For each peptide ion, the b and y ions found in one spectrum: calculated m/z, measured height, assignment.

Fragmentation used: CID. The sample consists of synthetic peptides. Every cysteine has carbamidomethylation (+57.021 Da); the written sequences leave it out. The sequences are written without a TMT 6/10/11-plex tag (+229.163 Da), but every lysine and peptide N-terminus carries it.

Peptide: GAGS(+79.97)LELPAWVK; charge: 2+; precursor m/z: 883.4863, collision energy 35
287.192:2 b1
358.229:4 b2
376.276:36 y1
415.250:5 b3
475.344:15 y2
582.249:2 b4
592.866:4 y8(2+)
661.423:14 y3
676.365:4 y9(2+)
695.333:13 b5
704.876:6 y10(2+)
732.461:10 y4
740.394:6 y11(2+)
824.375:33 b6
829.513:100 y5
937.459:33 b7
942.597:29 y6
1034.512:2 b8
1071.640:15 y7
1105.549:6 b9
1184.724:22 y8
1291.629:4 b10
1351.722:2 y9
1390.697:13 b11
1408.744:4 y10
1479.781:1 y11

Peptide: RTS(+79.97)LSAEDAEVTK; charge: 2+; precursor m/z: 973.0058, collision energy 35
376.276:3 y1
386.271:1 b1
477.323:2 y2
576.392:2 y3
646.351:3 y10(2+)
776.472:11 y5
785.372:3 b12(2+)
891.498:3 y6
925.471:100 b6
1054.513:1 b7
1091.578:2 y8
1169.540:5 b8
1178.610:2 y9
1291.694:2 y10
1369.620:1 b10

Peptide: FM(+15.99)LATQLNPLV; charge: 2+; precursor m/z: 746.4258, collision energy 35
231.170:2 y2
328.223:37 y3
377.239:1 b1
442.266:15 y4
524.274:2 b2
555.350:5 y5
637.358:4 b3
683.409:9 y6
708.395:12 b4
784.456:9 y7
809.443:9 b5
855.493:2 y8
937.501:8 b6
968.578:1 y9
1050.586:30 b7
1115.613:1 y10
1164.628:100 b8
1261.681:4 b9

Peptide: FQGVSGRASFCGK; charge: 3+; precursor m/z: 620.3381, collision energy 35
188.642:1 y1(2+)
297.168:14 y3(2+)
370.702:6 y4(2+)
376.276:22 y1
377.239:41 b1
414.218:4 y5(2+)
433.297:71 y2
449.736:4 y6(2+)
481.274:73 b7(2+)
505.297:40 b2
516.793:12 b8(2+)
527.787:3 y7(2+)
556.298:17 y8(2+)
560.309:9 b9(2+)
562.319:22 b3
593.328:86 y3
599.814:52 y9(2+)
633.843:16 b10(2+)
649.348:14 y10(2+)
661.387:56 b4
677.859:67 y11(2+)
713.859:8 b11(2+)
740.396:39 y4
741.888:100 y12(2+)
742.369:94 b12(2+)
748.419:23 b5
805.441:17 b6
827.428:38 y5
898.465:37 y6
1032.579:2 b8
1198.620:3 y9
1354.710:2 y11

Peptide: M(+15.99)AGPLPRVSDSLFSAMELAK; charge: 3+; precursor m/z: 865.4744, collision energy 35
376.276:50 y1
377.206:17 b1
447.313:50 y2
560.397:50 y3
635.345:100 b10(2+)
689.440:50 y4
715.401:17 b5
808.937:33 b13(2+)
812.454:17 b6
820.480:83 y5
887.972:17 b15(2+)
891.517:17 y6
940.511:17 y15(2+)
953.492:33 b16(2+)
978.549:33 y7
1018.013:83 b17(2+)
1045.579:17 y17(2+)
1074.555:83 b18(2+)
1110.074:50 b19(2+)
1125.618:17 y8
1325.734:83 y10

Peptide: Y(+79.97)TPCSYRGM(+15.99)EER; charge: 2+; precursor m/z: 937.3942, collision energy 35
304.162:46 y2
433.204:12 y3
473.200:39 b1
478.716:2 y7(2+)
574.248:77 b2
580.240:7 y4
602.248:5 y9(2+)
619.267:22 b7(2+)
637.261:56 y5
647.778:14 b8(2+)
650.774:15 y10(2+)
671.300:4 b3
701.298:24 y11(2+)
721.296:5 b9(2+)
785.817:14 b10(2+)
793.362:15 y6
831.331:48 b4
850.338:56 b11(2+)
918.363:13 b5
956.425:13 y7
1043.458:32 y8
1081.426:10 b6
1203.488:3 y9
1237.527:75 b7
1294.549:20 b8
1300.541:100 y10
1401.589:28 y11
1441.584:8 b9
1570.627:55 b10
1699.669:54 b11

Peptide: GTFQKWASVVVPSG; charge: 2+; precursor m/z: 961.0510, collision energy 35
639.374:3 b7(2+)
682.890:7 b8(2+)
732.424:21 b9(2+)
767.435:2 y12(2+)
781.958:66 b10(2+)
817.959:3 y13(2+)
831.493:100 b11(2+)
923.535:2 b13(2+)
1562.910:1 b10
1661.978:3 b11